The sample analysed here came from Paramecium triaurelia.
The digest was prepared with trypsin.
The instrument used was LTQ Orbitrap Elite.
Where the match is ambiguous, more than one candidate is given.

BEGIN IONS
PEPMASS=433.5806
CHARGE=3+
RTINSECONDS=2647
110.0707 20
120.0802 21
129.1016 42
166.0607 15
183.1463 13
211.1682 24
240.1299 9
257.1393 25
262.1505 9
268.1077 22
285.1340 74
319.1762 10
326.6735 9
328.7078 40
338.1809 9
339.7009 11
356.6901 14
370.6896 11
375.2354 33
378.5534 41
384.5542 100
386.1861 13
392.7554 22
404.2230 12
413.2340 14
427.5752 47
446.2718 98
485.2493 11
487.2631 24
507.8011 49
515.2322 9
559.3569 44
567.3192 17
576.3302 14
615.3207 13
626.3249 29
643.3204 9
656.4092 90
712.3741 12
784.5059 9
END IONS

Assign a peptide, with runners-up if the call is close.
FHTEKPLALSR
Confidence in the match: near certain

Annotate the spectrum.
384.55 = y(10)+++ | 446.27 = y(4) | 656.41 = y(6) | 285.13 = b(2) | 507.80 = y(9)++ | 427.58 = prec-H2O+++ | 559.36 = y(5) | 328.71 = y(6)++ | 375.24 = y(3) | 257.14 = a(2) | 392.76 = y(7)++ | 120.08 = imm F | 110.07 = imm H | 567.32 = y(10)-H2O++ | 576.33 = y(10)++ | 615.32 = a(5) | 386.19 = b(3) | 370.69 = b(6)++ | 262.15 = y(2) | 784.51 = y(7) | 643.32 = b(5)